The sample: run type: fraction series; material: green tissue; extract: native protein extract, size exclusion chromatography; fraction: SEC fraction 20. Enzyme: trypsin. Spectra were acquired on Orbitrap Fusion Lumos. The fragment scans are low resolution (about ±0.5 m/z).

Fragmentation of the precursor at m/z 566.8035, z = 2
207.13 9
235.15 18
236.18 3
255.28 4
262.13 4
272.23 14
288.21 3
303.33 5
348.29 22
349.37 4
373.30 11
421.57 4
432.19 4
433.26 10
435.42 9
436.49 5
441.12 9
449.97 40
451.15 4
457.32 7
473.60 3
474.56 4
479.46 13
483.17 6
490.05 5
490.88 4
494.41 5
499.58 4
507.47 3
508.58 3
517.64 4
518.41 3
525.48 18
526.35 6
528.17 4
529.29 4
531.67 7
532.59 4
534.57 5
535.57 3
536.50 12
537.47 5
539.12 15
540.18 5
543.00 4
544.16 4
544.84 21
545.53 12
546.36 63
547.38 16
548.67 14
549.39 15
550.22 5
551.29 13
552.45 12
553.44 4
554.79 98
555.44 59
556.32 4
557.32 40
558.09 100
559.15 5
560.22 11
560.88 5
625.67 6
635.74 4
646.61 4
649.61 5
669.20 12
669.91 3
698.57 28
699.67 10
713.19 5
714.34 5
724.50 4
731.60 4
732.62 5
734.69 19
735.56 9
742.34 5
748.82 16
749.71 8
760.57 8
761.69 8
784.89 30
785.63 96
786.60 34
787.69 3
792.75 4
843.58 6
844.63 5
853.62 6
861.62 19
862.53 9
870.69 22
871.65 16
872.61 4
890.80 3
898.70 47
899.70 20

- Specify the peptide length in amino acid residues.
  A total of 10 residues.

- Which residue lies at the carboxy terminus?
  R, that is, arginine.

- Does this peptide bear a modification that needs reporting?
  The answer is no.

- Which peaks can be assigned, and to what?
  b2 = 235.15 | y2-NH3 = 255.28 | y2 = 272.23 | b3 = 348.29 | y3 = 373.30 | b4 = 435.42 | y8^2 = 449.97 | b5-H2O = 546.36 | b5-H2O iso1 = 547.38 | parent-H2O^2 = 558.09 | y6 = 698.57 | y6 iso1 = 699.67 | b7 = 760.57 | y7 = 785.63 | y7 iso1 = 786.60 | b8-H2O = 843.58 | b8-H2O iso1 = 844.63 | b8 = 861.62 | b8 iso1 = 862.53 | y8 = 898.70 | y8 iso1 = 899.70

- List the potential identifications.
  AYLSEPVTPR, probability 0.99

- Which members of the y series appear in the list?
  y2, y3, y6, y7 and y8.

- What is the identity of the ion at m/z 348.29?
  The identity of the m/z 348.29 peak is b3: the first 3 residues (AYL), charge 1+.

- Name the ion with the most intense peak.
  The ion parent-H2O^2 accounts for m/z 558.09: the whole peptide after loss of water.